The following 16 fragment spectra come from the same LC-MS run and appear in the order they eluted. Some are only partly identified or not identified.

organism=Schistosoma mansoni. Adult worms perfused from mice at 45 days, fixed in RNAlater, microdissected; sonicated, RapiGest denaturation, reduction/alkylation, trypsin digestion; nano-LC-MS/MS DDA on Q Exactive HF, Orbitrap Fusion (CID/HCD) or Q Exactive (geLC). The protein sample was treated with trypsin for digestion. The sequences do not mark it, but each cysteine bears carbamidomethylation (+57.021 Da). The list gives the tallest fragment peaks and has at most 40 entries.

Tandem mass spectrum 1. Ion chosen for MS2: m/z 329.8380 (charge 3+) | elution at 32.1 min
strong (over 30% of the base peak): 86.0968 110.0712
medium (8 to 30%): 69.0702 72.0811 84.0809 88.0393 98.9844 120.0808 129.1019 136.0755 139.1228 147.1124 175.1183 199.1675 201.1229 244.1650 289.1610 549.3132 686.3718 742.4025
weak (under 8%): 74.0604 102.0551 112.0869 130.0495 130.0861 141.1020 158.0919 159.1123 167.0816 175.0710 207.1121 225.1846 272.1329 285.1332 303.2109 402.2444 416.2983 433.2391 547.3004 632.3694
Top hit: DSVHFINR, probability 95%
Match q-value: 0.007
Protein: Sec61 gamma subunit, putative (G4M1B5)
Protein positions: 17-24
Fragment matches: 72.0811 is V immonium, 86.0968 is L/I immonium, 88.0393 is a1, 110.0712 is H immonium, 112.0869 is R-NH3 immonium, 120.0808 is F immonium, 158.0919 is y1-NH3, 175.0710 is a2, 175.1183 is y1, 272.1329 is y2-NH3, 285.1332 is HF internal, 289.1610 is y2, 402.2444 is y3, 549.3132 is y4, 686.3718 is y5

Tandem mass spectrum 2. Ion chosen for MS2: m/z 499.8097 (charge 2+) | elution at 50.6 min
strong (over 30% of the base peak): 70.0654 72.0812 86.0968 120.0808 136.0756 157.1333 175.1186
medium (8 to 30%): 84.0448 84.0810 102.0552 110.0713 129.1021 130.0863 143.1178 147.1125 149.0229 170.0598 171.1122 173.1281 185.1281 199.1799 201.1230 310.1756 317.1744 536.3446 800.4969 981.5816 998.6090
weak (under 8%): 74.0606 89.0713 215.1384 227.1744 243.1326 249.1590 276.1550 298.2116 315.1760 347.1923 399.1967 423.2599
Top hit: unidentified

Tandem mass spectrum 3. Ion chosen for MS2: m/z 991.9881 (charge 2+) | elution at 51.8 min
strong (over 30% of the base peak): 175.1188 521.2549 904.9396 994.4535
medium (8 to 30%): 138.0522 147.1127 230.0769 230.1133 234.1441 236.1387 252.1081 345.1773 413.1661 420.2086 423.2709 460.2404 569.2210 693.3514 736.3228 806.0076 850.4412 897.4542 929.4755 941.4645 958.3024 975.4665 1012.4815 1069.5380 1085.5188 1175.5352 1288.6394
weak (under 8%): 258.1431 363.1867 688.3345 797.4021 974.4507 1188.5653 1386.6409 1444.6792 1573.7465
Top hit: no reliable match

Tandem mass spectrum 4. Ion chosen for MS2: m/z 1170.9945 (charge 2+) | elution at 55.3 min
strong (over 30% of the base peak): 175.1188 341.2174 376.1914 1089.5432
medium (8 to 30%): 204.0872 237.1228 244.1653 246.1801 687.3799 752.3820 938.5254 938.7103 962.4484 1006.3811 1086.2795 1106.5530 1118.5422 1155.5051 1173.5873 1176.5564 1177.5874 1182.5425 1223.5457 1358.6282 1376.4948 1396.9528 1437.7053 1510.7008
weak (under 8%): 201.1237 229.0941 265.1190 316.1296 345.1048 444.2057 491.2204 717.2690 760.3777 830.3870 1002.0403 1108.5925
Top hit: none found

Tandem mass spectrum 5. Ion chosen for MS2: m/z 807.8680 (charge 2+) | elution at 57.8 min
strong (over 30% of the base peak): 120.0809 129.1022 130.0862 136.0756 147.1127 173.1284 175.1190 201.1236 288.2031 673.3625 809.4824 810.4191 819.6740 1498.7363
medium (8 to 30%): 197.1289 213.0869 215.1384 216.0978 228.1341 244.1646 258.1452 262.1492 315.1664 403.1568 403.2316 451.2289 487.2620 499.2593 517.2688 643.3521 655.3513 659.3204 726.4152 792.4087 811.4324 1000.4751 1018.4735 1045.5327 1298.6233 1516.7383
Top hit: no peptide assigned

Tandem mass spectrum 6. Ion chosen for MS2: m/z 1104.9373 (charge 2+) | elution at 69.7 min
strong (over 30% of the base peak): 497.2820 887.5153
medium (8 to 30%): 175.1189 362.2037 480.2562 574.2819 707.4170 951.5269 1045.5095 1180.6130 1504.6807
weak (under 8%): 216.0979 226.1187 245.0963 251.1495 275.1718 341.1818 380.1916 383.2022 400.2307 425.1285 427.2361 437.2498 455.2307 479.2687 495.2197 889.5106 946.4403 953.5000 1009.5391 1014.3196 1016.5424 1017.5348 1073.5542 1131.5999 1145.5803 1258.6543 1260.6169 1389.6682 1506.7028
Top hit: no peptide assigned
Some peaks fit a peptide that may have been co-isolated: LHEDLSHNVLVTM(ox)EPDSGAK/2 at m/z 1104.53, with 251.1495 is b2, 275.1718 is y3, 362.2037 is y4, 380.1916 is b3, 495.2197 is b4, 574.2819 is y6, 946.4403 is b8, 1045.5095 is b9

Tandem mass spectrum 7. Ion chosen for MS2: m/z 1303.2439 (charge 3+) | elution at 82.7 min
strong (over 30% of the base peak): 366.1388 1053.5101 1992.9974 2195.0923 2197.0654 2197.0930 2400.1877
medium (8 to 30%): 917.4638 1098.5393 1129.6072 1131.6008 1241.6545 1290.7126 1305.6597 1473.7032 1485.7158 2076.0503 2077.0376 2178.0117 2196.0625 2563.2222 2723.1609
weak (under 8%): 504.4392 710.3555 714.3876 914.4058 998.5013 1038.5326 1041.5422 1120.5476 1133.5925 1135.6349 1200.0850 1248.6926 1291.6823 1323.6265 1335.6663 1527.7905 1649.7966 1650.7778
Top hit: no reliable match

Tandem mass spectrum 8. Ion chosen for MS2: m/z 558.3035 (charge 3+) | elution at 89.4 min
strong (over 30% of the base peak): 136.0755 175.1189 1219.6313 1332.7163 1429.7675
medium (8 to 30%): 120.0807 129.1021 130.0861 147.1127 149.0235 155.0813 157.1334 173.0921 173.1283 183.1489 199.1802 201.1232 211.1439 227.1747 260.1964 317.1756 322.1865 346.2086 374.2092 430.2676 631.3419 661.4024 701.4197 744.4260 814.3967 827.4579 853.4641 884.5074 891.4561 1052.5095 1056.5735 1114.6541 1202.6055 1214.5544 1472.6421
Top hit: GSVPIYWSQRPNLR, probability 80%; else something else, probability 20%
Fragment matches: 136.0755 is Y immonium, 175.1189 is y1, 374.2092 is PIY internal, 853.4641 is y7-NH3, 1056.5735 is y8, 1202.6055 is y9-NH3, 1219.6313 is y9, 1332.7163 is y10, 1429.7675 is y11

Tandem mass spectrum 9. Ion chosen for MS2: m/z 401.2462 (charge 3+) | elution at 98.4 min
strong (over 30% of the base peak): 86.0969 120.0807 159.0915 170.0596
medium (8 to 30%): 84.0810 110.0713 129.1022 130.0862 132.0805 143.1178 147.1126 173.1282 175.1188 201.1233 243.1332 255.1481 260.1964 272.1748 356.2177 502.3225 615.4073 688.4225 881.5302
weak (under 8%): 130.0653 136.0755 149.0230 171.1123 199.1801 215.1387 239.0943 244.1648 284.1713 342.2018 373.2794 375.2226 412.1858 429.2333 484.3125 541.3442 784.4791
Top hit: no reliable match

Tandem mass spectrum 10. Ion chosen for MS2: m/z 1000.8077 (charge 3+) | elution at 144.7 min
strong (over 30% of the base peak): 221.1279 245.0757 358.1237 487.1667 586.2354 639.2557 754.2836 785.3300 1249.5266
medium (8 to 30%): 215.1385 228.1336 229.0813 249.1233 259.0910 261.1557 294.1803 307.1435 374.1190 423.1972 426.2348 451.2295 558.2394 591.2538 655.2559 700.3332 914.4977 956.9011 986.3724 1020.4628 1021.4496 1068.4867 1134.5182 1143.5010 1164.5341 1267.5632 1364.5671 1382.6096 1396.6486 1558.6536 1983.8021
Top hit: no reliable match

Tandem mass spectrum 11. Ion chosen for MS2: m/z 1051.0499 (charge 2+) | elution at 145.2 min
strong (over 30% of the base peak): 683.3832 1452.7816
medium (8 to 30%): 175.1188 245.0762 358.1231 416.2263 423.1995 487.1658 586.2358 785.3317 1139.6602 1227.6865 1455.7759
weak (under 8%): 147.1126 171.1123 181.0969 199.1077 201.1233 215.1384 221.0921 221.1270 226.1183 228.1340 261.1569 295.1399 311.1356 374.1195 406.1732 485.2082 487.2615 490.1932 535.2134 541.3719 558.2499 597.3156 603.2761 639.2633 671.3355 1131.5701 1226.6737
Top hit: no peptide assigned

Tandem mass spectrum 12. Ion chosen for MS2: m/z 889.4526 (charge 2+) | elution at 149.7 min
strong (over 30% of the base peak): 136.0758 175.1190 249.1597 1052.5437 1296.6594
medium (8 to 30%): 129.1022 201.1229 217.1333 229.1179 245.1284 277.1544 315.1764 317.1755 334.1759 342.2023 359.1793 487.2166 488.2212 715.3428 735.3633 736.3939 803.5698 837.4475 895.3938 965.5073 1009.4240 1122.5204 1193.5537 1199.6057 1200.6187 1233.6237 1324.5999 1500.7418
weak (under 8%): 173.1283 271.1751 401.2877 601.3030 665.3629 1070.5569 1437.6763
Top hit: unknown

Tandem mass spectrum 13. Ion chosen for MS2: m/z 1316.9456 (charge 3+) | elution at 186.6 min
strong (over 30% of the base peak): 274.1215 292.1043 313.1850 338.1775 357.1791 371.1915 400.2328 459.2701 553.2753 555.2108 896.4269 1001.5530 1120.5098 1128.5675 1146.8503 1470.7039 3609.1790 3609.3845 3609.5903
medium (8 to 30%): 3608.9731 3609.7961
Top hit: unidentified

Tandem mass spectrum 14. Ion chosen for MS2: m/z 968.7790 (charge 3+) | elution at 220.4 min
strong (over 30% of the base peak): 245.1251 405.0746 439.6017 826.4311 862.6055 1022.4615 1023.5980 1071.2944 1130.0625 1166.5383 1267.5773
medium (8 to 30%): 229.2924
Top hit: no confident match

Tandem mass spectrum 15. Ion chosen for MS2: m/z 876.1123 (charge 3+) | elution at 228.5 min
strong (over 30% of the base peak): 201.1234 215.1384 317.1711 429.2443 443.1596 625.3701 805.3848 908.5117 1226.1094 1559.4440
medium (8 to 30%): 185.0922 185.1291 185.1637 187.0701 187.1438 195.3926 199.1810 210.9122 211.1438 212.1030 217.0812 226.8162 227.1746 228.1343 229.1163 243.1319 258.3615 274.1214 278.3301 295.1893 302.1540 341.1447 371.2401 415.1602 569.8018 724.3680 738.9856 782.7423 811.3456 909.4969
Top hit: unknown

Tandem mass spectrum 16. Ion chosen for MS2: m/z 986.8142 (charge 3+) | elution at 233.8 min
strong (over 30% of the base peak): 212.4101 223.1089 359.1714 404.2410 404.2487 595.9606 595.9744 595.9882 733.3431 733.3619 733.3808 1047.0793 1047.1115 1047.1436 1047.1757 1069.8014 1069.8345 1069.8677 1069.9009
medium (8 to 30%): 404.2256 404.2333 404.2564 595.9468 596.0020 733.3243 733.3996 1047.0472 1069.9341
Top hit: no confident match